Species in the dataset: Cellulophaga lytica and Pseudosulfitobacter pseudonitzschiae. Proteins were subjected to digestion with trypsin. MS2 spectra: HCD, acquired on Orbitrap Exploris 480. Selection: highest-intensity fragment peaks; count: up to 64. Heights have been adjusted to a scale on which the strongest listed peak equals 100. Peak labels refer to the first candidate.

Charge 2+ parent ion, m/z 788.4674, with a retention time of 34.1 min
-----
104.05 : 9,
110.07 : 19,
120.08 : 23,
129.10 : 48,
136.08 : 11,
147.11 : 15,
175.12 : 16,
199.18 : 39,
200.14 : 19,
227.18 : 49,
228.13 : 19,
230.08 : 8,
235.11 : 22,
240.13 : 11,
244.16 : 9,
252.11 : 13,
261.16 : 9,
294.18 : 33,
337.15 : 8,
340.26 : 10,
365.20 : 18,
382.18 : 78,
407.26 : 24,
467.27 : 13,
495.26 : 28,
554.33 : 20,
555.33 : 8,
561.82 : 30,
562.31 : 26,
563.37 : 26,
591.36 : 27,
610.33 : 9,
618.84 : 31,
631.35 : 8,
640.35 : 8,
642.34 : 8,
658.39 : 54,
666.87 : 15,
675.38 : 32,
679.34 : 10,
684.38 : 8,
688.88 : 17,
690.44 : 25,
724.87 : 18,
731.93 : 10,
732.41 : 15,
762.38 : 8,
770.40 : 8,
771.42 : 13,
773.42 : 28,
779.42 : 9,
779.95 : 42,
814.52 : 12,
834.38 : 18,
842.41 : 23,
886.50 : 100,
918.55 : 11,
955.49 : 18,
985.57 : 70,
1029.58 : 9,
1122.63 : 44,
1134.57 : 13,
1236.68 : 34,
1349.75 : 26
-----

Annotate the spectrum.
175.12	y1+
658.39	y6+
773.42	y7+
886.50	y8+
985.57	y9+
1122.63	y10+
561.82	y10++
1236.68	y11+
618.84	y11++
1349.75	y12+
675.38	y12++
731.93	y13++
227.18	b2+
340.26	b3+
591.36	b5+
690.44	b6+
918.55	b8+
610.33	y11-NH3++
666.87	y12-NH3++
199.18	a2+
563.37	a5+
779.95	precursor-NH3++
200.14	internal IN-CO
228.13	internal IN
252.11	internal NH
365.20	internal INH
110.07	H immonium

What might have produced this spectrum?
IIINHVLDGIEIAR 0.99

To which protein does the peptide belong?
7TM receptor with intracellular metal dependent phosphohydrolase (Celly_2418, F0RHG9, Cellulophaga lytica), residues 539 to 552.

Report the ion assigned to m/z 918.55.
Identity of m/z 918.55: b8+ - the first 8 residues (IIINHVLD), charge 1+.